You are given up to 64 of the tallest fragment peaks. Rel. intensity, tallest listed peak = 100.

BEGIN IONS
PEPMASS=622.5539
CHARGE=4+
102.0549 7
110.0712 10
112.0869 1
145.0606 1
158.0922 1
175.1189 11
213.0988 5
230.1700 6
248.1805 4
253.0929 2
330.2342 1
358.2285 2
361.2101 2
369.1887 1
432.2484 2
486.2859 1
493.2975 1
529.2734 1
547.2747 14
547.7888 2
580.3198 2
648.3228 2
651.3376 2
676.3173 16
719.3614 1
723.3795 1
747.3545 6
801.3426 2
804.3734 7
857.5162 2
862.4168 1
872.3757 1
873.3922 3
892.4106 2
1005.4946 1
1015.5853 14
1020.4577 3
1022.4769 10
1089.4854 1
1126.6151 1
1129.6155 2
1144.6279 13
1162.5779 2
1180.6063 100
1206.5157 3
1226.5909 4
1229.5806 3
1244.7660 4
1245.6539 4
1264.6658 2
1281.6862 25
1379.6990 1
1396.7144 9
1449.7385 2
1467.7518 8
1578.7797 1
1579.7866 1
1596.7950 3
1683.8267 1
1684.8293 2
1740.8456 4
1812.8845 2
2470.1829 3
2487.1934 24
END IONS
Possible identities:
- [+229.1629]-MADEAGSEADHEGTHSTK[+229.1629]R, near certain, 99%
Modifications: a TMT 6/10/11-plex tag on the N-terminus and a TMT 6/10/11-plex tag on K18 | Monoisotopic mass: 2486.1862 Da | Precursor error: +0.1 ppm | Intensity explained: 57% | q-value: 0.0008 | From protein: Fibrinogen alpha chain (FGA, P02671) | Position in protein: 603-621 | Species: Homo sapiens | Measured neutral mass: 2486.186 Da
What each peak is: y1 +R at 175.12; y5 at 857.52; y7 +GT at 1015.59; y8 +E at 1144.63; y9 +H at 1281.69; y10 +D at 1396.71; y11 +A at 1467.75; y12 +E at 1596.80; y13 +S at 1683.83; y14 +G at 1740.85; b1 +[+229.1629]-M at 361.21; b2 +A at 432.25; b3 +D at 547.27; b4 +E at 676.32; b5 +A at 747.35; b6 +G at 804.37; b8 +SE at 1020.46; b10 +AD at 1206.52; y1-NH3 at 158.09; y8-H2O at 1126.62; y9-NH3 at 1264.67; y10-NH3 at 1379.70; y11-H2O at 1449.74; y12-H2O at 1578.78; y14-NH3^2+ at 862.42; b7-H2O at 873.39; a4 at 648.32; a5 at 719.36; prec at 2487.19; int(GS) at 145.06; int(DH) at 253.09; immonium E at 102.05; immonium H at 110.07; immonium R-NH3 at 112.09; intact tag at 230.17; y12-H2O isotope at 1579.79; y13 isotope at 1684.83

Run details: The specimen is from Homo sapiens. Sample details: material: esophageal biopsy; multiplexed: Barrett's esophagus, paired adjacent normal and non-Barrett's control biopsies. The peptides result from digestion with trypsin. Source instrument: Q Exactive HF-X. Where isotope peaks gave a fragment's charge, it was converted to its singly charged m/z.